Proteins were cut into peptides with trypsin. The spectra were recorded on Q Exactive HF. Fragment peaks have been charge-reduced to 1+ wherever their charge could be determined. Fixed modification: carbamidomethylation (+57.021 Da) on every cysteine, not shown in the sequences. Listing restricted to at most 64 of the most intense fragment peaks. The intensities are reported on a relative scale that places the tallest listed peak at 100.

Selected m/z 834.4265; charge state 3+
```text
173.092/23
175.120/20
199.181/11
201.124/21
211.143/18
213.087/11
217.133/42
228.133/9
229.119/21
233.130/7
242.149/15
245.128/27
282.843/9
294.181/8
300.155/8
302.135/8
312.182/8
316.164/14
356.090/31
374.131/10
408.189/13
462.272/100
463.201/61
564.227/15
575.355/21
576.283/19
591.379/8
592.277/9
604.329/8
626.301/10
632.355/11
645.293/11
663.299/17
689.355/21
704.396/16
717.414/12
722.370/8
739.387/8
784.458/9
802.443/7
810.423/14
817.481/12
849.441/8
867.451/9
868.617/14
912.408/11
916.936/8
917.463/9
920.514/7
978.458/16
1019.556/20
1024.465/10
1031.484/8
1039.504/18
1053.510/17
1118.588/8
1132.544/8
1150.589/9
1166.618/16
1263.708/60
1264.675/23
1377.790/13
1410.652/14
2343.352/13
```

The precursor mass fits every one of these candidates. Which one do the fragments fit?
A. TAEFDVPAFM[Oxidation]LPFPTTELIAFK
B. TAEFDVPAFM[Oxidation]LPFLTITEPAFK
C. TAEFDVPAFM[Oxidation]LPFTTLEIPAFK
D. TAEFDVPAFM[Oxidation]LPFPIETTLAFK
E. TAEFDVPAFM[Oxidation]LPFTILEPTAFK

Answer: C
Tally of matched b and y ions: 9 for A, 9 for B, 12 for C, 8 for D and 8 for E.

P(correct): 99%
Peak identities: 173.092 [b2]; 294.181 [y2]; 302.135 [b3]; 316.164 [PAF internal]; 462.272 [y4]; 463.201 [PAFM[Oxidation] internal]; 564.227 [b5]; 575.355 [y5]; 576.283 [PAFM[Oxidation]L internal]; 632.355 [y11++]; 645.293 [b6-H2O]; 663.299 [b6]; 689.355 [PFTTLE internal]; 704.396 [y6]; 817.481 [y7]; 978.458 [b9]; 1263.708 [y11]